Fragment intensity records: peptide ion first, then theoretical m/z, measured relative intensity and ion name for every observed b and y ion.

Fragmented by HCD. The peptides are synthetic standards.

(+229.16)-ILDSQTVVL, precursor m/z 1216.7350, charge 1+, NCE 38
231.170 1 y(2)
343.254 65 b(1)
456.338 29 b(2)
571.365 100 b(3)
658.397 26 b(4)
786.456 44 b(5)
887.504 43 b(6)
986.572 14 b(7)
1085.640 5 b(8)

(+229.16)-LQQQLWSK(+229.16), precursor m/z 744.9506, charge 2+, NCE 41
343.254 88 b(1)
376.276 50 y(1)
463.308 80 y(2)
471.313 77 b(2)
599.371 59 b(3)
649.387 71 y(3)
727.430 100 b(4)
762.471 36 y(4)
840.514 52 b(5)
890.530 17 y(5)
1018.588 10 y(6)
1026.593 15 b(6)
1113.625 6 b(7)
1146.647 10 y(7)

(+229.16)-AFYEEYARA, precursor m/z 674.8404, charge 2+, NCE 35
246.156 11 y(2)
301.207 59 b(1)
317.193 7 y(3)
448.276 35 b(2)
480.257 46 y(4)
609.299 35 y(5)
611.339 37 b(3)
630.317 27 b(8)++
738.342 17 y(6)
740.382 55 b(4)
869.424 100 b(5)
901.405 21 y(7)
1032.488 27 b(6)
1048.473 37 y(8)
1103.525 14 b(7)

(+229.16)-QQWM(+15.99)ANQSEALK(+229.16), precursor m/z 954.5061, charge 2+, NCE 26
358.229 50 b(1)
376.276 100 y(1)
486.287 54 b(2)
489.360 36 y(2)
560.397 58 y(3)
672.367 40 b(3)
689.440 14 y(4)
775.895 6 y(11)++
776.472 30 y(5)
819.402 24 b(4)
890.439 20 b(5)
904.530 17 y(6)
1004.482 13 b(6)
1018.573 27 y(7)
1089.610 32 y(8)
1132.541 15 b(7)
1236.646 18 y(9)
1348.615 24 b(9)
1419.652 17 b(10)
1422.725 22 y(10)
1532.736 28 b(11)
1550.783 19 y(11)

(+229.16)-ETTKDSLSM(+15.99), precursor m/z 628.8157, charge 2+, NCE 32
166.053 78 y(1)
253.085 100 y(2)
366.169 7 y(3)
689.403 7 b(4)
804.430 29 b(5)
891.462 48 b(6)
1004.546 53 b(7)
1091.578 31 b(8)

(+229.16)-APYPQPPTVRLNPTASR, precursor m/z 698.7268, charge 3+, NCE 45
175.119 42 y(1)
262.151 5 y(2)
301.207 81 b(1)
323.169 1 y(6)++
333.188 5 y(3)
398.260 20 b(2)
434.236 2 y(4)
531.289 21 y(5)
557.820 1 y(10)++
561.323 100 b(3)
606.346 5 y(11)++
645.331 12 y(6)
654.873 20 y(12)++
658.376 1 b(4)
718.902 2 y(13)++
758.416 24 y(7)
767.428 12 y(14)++
782.446 3 b(12)++
786.435 14 b(5)
848.960 3 y(15)++
881.496 1 b(14)++
897.487 16 y(16)++
914.517 1 y(8)
960.531 2 b(16)++
1013.585 1 y(9)
1211.686 2 y(11)
1308.738 3 y(12)